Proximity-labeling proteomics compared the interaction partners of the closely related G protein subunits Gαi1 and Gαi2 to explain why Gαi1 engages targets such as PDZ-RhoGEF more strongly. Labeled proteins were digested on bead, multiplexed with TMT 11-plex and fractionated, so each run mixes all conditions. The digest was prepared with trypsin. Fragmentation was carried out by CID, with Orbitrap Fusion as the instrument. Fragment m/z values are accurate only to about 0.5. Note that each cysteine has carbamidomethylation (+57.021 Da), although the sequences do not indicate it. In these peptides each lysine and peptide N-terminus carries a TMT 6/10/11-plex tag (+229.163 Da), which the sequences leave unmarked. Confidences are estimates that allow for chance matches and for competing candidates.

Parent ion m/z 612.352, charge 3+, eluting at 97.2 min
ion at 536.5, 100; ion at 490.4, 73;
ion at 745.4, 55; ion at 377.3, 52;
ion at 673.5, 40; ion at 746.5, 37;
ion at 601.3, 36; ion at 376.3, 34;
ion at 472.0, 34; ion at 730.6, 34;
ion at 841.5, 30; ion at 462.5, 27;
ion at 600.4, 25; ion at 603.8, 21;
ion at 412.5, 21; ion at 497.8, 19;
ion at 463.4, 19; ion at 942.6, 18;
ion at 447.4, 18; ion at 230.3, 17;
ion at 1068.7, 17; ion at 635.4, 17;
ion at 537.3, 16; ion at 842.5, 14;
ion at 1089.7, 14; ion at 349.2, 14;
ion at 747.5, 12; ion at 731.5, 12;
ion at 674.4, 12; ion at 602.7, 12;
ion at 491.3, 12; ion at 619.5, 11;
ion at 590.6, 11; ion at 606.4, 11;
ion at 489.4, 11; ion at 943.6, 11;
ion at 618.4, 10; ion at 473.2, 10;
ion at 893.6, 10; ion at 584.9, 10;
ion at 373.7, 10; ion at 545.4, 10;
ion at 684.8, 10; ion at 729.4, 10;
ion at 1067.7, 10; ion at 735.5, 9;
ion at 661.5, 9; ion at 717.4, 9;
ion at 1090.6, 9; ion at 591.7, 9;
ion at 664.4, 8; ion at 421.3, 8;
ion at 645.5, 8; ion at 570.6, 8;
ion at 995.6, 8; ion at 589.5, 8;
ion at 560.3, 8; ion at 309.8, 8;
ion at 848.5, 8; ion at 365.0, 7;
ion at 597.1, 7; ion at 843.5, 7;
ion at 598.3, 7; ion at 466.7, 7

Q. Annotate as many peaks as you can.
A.
- b9-H2O²⁺, 536.5
- y2, 490.4
- b11²⁺, 673.5
- y4, 746.5
- y3-NH3, 601.3
- y1, 376.3
- b8²⁺, 472.0
- b12²⁺, 730.6
- b7, 841.5
- y3-H2O or b10-H2O²⁺, 600.4
- b7-H2O²⁺, 412.5
- y6²⁺, 497.8
- b8, 942.6
- y5²⁺, 447.4
- b7+i, 842.5
- b9, 1089.7
- y4+i, 747.5
- y2+i, 491.3
- parent-H2O³⁺, 606.4
- b8+i, 943.6
- y3, 618.4
- b3, 473.2
- y5, 893.6
- y4²⁺, 373.7
- b9²⁺, 545.4
- y4-NH3, 729.4
- b9+i, 1090.6
- b11-H2O²⁺, 664.4
- b7²⁺, 421.3
- y3²⁺, 309.8

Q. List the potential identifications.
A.
* VGSPATVTFQQNK (0.99)

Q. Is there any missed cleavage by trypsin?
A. None present.